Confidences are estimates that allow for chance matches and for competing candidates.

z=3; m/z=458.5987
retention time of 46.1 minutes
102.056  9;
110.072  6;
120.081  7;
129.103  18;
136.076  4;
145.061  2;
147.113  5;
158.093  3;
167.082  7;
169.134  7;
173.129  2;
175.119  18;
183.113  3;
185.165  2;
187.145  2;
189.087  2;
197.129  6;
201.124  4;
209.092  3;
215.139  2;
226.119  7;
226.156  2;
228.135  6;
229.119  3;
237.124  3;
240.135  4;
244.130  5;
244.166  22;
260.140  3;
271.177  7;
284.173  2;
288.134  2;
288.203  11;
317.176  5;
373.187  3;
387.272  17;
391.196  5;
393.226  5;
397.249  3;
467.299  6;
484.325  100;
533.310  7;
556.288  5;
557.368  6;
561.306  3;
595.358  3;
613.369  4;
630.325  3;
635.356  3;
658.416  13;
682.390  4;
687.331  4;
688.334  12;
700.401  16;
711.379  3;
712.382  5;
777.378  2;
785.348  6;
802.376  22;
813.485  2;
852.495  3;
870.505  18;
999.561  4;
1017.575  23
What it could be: {"IDKFGLSEPVIR": "99%"}
Molecular formula: C63H104N16O18; Matched intensity: 58%; Bond coverage: 10 of 11; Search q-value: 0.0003; Source protein: Protein translocase subunit SecD (secD, A0A0B7H0V4); Neutral mass: 1372.774 Da; Residues the ladder does not order: I1-D2
Identified fragments:
102.056  9 Imm-E;
110.072  6 unassigned;
120.081  7 Imm-F;
129.103  18 unassigned;
136.076  4 unassigned;
145.061  2 unassigned;
147.113  5 unassigned;
158.093  3 y1-NH3;
167.082  7 unassigned;
169.134  7 int(PV-CO);
173.129  2 unassigned;
175.119  18 y1;
183.113  3 unassigned;
185.165  2 unassigned;
187.145  2 unassigned;
189.087  2 unassigned;
197.129  6 int(PV);
201.124  4 a2;
209.092  3 unassigned;
215.139  2 unassigned;
226.119  7 unassigned;
226.156  2 unassigned;
228.135  6 unassigned;
229.119  3 b2;
237.124  3 unassigned;
240.135  4 unassigned;
244.130  5 b4-NH3^2+;
244.166  22 unassigned;
260.140  3 unassigned;
271.177  7 y2-NH3;
284.173  2 unassigned;
288.134  2 unassigned;
288.203  11 y2;
317.176  5 unassigned;
373.187  3 unassigned;
387.272  17 y3;
391.196  5 int(DKF);
393.226  5 unassigned;
397.249  3 unassigned;
467.299  6 y4-NH3;
484.325  100 y4;
533.310  7 a5;
556.288  5 unassigned;
557.368  6 unassigned;
561.306  3 b5;
595.358  3 y5-H2O;
613.369  4 y5;
630.325  3 unassigned;
635.356  3 unassigned;
658.416  13 unassigned;
682.390  4 y6-H2O;
687.331  4 unassigned;
688.334  12 unassigned;
700.401  16 y6;
711.379  3 unassigned;
712.382  5 unassigned;
777.378  2 unassigned;
785.348  6 unassigned;
802.376  22 unassigned;
813.485  2 y7;
852.495  3 y8-H2O;
870.505  18 y8;
999.561  4 y9-H2O;
1017.575  23 y9

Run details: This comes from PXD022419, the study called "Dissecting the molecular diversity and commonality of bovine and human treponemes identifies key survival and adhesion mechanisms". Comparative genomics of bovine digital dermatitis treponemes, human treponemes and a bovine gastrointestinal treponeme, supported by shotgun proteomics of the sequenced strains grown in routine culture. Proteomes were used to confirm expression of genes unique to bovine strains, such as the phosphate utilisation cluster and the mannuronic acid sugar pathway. Sample details: organism: Treponema phagedenis; material: cell pellet. The digesting enzyme was trypsin. Run on Q Exactive.